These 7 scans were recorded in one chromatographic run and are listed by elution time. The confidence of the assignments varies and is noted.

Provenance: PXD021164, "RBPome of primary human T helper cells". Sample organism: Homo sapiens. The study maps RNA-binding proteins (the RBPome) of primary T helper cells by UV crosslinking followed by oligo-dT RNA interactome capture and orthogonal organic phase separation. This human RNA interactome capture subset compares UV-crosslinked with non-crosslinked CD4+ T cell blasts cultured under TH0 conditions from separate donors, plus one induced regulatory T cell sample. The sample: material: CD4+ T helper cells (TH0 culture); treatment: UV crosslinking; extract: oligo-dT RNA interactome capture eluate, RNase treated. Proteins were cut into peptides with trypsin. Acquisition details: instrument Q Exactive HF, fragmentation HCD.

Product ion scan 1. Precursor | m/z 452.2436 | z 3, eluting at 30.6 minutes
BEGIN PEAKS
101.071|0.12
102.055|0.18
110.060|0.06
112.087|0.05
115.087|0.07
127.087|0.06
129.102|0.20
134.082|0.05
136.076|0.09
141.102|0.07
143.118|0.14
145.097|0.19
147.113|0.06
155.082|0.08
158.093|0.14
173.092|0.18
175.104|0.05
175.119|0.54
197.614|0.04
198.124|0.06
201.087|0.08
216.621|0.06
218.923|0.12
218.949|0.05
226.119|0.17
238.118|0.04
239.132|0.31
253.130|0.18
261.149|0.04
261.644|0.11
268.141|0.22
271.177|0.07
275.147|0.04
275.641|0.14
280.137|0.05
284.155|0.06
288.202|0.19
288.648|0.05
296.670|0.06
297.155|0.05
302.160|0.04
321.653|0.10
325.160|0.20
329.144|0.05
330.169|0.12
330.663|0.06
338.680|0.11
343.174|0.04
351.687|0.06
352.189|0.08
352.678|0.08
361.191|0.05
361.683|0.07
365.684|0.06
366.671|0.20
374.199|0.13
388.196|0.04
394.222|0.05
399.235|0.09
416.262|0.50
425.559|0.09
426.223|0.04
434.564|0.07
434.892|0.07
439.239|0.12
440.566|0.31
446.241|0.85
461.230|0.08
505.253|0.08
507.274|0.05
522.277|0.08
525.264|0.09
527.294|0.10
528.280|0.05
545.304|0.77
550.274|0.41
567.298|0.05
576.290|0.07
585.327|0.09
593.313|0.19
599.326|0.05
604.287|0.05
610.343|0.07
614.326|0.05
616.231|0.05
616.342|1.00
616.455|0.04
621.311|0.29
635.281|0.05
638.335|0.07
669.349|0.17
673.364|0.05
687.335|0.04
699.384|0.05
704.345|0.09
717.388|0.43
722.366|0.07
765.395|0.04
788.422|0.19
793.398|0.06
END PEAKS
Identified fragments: 101.07 Imm-Q | 102.06 Imm-E | 112.09 Imm-R-NH3 | 145.10 internal AT-CO | 155.08 internal AT-H2O | 158.09 a1 | 173.09 internal AT | 175.12 y1 | 198.12 internal PQ-CO | 201.09 internal AE | 226.12 internal PQ | 271.18 y2-NH3 | 275.15 b4-H2O^2 | 275.64 b4-NH3^2 | 284.16 b4^2 | 288.20 y2 | 297.16 internal PQA | 325.16 b2-NH3 | 329.14 internal AEQ | 361.19 b6-H2O^2 | 361.68 b6-NH3^2 | 399.24 y3-NH3 | 416.26 y3 | 439.24 b3 | 446.24 precursor-H2O^3 | 461.23 b8-H2O^2 | 507.27 y9^2 | 525.26 b9-H2O^2 | 527.29 y4-H2O | 528.28 y4-NH3 | 545.30 y4 | 550.27 b4-NH3 | 567.30 b4 | 585.33 y10^2 | 610.34 a5 | 616.34 y5 | 621.31 b5-NH3 | 638.34 b5 | 699.38 y6-H2O | 717.39 y6 | 722.37 b6-NH3 | 788.42 y7 | 793.40 b7-NH3
Plausible peptides:
* (cam)-QRPQATAEQIR: likely

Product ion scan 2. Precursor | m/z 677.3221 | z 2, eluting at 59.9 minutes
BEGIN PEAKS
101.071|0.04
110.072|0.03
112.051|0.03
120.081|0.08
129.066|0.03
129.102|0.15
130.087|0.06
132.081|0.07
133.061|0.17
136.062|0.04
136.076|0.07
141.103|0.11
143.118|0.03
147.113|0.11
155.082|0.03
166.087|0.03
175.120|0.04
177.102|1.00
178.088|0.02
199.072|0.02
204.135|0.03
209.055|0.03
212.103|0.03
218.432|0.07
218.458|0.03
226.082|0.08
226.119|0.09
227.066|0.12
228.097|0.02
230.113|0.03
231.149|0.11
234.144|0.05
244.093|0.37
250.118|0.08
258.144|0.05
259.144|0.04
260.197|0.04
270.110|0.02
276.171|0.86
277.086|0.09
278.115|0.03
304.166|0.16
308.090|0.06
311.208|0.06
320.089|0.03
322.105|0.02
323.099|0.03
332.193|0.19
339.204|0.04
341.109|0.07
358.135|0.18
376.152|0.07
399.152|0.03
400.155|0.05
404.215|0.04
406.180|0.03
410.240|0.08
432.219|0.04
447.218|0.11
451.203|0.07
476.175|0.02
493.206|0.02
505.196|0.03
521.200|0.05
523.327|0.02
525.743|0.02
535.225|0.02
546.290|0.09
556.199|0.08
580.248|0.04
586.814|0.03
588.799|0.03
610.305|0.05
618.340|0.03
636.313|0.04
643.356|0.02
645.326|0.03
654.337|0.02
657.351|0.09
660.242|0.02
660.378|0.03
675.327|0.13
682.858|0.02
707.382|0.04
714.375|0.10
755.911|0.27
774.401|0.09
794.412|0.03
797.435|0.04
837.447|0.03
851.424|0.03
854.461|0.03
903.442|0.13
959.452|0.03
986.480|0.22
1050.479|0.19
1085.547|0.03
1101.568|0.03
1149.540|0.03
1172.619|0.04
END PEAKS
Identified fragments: 101.07 Imm-Q | 120.08 Imm-F | 129.10 y1-H2O | 130.09 y1-NH3 | 147.11 y1 | 177.10 a1 | 258.14 y2-NH3 | 276.17 a2 | 277.09 internal M(ox)E | 304.17 b2 | 332.19 y3 | 376.15 internal VM(ox)E | 447.22 y4 | 451.20 b3 | 505.20 internal M(ox)EVE | 525.74 y9^2 | 546.29 y5 | 580.25 b4 | 645.33 precursor-CH4SO^2 | 675.33 y6 | 774.40 y7 | 903.44 y8 | 986.48 y9-CH4SO | 1050.48 y9 | 1085.55 y10-CH4SO | 1149.54 y10
Plausible peptides:
* (cam)-FVM(ox)EVEVDGQK: very likely
Order not shown by the fragments: G9-Q10

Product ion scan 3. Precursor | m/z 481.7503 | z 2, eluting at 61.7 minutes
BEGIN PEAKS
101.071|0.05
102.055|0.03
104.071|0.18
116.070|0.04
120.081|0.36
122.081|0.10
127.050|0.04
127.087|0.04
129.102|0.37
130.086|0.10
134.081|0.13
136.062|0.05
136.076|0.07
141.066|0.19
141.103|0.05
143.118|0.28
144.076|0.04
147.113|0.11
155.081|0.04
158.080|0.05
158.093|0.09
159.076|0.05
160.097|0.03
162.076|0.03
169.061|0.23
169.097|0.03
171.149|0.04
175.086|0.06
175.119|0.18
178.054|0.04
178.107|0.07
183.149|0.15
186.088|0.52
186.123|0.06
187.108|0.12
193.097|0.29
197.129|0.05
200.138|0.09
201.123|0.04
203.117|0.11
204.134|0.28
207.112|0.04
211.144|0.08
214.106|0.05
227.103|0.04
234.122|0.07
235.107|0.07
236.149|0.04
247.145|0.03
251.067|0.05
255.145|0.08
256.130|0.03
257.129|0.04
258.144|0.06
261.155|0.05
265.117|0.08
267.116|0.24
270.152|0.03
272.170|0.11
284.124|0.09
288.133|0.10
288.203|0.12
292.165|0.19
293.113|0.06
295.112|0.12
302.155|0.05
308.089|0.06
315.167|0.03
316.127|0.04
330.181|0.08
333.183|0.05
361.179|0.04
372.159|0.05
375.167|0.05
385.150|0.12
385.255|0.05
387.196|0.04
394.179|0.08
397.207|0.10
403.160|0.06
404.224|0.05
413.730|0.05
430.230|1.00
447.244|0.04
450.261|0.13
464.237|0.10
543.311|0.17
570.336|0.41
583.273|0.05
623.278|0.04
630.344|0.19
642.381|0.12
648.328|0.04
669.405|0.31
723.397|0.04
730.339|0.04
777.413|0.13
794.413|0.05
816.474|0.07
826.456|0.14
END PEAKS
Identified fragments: 120.08 Imm-F | 129.10 y1-H2O | 130.09 y1-NH3 | 147.11 y1 | 158.09 a2 | 169.06 b2-NH3 | 186.09 b2 | 315.17 y2-H2O | 316.13 b3-NH3 | 397.21 internal LPE(cam) | 403.16 b4-NH3 | 430.23 y3 | 543.31 y4 | 630.34 y5 | 777.41 y6
Plausible peptides:
* ANFSLPE(cam)K: likely

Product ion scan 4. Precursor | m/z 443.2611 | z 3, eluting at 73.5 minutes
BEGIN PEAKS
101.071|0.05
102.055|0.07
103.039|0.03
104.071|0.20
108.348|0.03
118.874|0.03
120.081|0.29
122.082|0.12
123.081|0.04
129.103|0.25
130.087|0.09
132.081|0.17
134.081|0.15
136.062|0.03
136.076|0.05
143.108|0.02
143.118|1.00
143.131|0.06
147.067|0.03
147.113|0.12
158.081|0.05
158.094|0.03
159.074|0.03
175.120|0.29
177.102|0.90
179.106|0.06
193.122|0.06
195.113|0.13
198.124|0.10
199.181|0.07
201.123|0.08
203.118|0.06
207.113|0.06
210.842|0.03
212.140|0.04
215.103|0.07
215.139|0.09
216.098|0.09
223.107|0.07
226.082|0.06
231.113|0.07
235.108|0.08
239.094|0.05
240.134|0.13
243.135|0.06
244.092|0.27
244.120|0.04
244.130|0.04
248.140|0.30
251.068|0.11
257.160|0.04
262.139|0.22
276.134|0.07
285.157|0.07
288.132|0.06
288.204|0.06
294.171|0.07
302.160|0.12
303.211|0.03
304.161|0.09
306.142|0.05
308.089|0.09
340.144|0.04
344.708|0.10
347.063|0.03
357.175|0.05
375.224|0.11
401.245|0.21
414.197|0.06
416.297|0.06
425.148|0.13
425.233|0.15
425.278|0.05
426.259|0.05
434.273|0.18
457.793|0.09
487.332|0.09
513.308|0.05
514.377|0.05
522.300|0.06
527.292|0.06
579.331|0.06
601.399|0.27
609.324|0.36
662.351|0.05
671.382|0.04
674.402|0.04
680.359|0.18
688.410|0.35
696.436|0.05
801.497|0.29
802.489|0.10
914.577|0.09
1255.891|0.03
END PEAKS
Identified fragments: 102.06 Imm-E | 143.12 a1 | 158.09 y1-NH3 | 175.12 y1 | 257.16 a2 | 285.16 b2 | 303.21 y2 | 344.71 y6^2 | 357.18 internal NEI | 401.25 y7^2 | 414.20 b3 | 416.30 y3 | 457.79 y8^2 | 487.33 y4 | 513.31 y9-H2O^2 | 527.29 b4 | 579.33 y10^2 | 671.38 y6-NH3 | 688.41 y6 | 801.50 y7 | 914.58 y8
Plausible peptides:
* (cam)-INEILSNALKR: very likely
Order not shown by the fragments: S6-N7

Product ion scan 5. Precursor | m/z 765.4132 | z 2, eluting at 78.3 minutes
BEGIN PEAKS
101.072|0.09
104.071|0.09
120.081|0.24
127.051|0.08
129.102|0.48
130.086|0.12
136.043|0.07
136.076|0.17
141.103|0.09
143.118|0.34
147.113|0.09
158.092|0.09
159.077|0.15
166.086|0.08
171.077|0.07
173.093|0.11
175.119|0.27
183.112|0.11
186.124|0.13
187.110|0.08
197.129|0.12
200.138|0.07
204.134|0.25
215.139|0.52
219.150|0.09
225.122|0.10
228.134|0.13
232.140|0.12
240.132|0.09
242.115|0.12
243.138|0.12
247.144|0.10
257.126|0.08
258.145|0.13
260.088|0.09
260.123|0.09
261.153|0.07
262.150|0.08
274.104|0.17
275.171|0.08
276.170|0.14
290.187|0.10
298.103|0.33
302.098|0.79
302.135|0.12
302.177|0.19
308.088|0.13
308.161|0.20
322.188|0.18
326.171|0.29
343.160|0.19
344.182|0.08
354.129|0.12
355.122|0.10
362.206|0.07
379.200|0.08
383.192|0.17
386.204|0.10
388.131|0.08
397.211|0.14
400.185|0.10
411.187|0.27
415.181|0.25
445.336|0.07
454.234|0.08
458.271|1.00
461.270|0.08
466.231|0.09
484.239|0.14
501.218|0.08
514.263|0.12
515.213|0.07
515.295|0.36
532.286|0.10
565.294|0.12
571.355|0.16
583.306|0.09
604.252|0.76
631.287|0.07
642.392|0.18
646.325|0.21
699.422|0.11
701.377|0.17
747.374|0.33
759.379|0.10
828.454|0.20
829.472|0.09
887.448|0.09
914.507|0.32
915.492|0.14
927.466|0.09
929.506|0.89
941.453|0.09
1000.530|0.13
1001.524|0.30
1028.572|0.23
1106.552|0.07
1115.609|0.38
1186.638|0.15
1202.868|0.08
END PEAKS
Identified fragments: 158.09 y1-NH3 | 175.12 y1 | 215.14 a2 | 225.12 b2-H2O | 240.13 internal ASV-H2O | 242.12 internal TAS-H2O | 258.15 internal ASV | 260.12 internal TAS | 262.15 y2 | 326.17 b3-H2O | 344.18 b3 | 397.21 b4-H2O | 458.27 y4 | 484.24 b5-H2O | 571.36 y5 | 583.31 b6-H2O | 642.39 y6 | 828.45 y7 | 929.51 y8 | 941.45 b9-H2O | 1028.57 y9 | 1115.61 y10 | 1186.64 y11
Plausible peptides:
* ELTASVTE(cam)AIPVSR: likely

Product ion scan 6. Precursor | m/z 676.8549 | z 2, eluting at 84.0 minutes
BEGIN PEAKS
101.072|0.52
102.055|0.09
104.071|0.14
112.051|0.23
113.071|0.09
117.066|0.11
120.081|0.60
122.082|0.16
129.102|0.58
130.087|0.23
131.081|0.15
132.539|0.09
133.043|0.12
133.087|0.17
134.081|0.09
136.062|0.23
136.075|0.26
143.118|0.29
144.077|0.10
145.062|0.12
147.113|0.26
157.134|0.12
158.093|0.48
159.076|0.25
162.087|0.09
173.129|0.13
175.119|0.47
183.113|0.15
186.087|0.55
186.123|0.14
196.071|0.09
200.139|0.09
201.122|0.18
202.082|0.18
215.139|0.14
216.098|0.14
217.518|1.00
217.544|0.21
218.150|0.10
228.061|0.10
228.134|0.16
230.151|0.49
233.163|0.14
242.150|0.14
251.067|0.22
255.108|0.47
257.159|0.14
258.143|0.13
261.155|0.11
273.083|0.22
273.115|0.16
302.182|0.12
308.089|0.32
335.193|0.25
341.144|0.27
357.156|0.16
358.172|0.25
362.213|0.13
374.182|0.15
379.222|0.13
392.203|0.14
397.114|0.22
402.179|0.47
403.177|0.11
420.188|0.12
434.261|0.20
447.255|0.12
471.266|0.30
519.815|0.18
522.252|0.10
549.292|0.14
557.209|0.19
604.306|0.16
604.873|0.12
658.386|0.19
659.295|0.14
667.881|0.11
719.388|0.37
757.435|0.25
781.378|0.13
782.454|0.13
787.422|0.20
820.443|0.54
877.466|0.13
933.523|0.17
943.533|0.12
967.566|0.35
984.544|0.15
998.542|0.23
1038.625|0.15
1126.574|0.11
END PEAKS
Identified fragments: 101.07 a1 | 120.08 Imm-F | 129.10 y1-H2O | 130.09 y1-NH3 | 147.11 y1 | 158.09 a2 | 186.09 b2 | 255.11 b3-H2O | 273.12 b3 | 335.19 y3 | 402.18 b4-H2O | 420.19 b4 | 434.26 y4 | 549.29 y5 | 604.31 y12-NH3^2 | 719.39 y7 | 820.44 y8 | 933.52 y9
Plausible peptides:
* (cam)-AGSFITGIDVTSK: likely

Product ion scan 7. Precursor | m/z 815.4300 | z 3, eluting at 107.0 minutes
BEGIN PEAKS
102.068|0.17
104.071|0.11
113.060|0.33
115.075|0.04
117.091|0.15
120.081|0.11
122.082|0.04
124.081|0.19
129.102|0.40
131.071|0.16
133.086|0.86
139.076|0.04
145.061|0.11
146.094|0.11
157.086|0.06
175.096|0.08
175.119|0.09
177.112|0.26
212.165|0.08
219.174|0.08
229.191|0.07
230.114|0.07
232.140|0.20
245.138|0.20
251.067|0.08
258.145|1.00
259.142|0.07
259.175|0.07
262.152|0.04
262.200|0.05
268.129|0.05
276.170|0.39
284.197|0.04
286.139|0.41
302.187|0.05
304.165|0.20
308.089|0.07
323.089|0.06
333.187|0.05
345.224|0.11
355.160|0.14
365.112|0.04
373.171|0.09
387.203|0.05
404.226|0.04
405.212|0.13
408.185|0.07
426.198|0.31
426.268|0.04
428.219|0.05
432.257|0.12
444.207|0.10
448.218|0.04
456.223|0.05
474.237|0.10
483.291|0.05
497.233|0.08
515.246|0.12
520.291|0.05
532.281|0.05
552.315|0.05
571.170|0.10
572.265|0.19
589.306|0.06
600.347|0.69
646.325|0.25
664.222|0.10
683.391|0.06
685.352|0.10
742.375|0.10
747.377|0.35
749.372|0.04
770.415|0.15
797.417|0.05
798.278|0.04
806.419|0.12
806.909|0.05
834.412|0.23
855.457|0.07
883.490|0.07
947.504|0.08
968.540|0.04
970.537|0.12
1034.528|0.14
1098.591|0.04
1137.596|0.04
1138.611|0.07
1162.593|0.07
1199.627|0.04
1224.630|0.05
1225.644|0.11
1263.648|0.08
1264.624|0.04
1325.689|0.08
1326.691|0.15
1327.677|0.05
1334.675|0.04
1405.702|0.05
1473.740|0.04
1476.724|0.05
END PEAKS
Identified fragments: 145.06 a1 | 175.12 y1 | 230.11 internal TQ | 232.14 y2 | 258.15 a2 | 268.13 b2-H2O | 284.20 internal IGL | 286.14 b2 | 345.22 y3 | 355.16 b3-H2O | 373.17 b3 | 426.20 b4-H2O | 432.26 y4 | 444.21 b4 | 497.23 b5-H2O | 515.25 b5 | 572.27 b6 | 600.35 y6 | 685.35 b7 | 742.38 b8 | 747.38 y7 | 770.42 y8-CH4SO | 834.41 y8 | 855.46 b9 | 947.50 y9 | 968.54 b10 | 970.54 y10-CH4SO | 1034.53 y10 | 1098.59 y11-CH4SO | 1162.59 y11 | 1263.65 y12 | 1334.68 y13 | 1405.70 y14
Plausible peptides:
* (cam)-DLSAAGIGLLAAATQSLSM(ox)PASLGR: toss-up
* D(cam)LSAAGIGLLAAATQSLSM(ox)PASLGR: long shot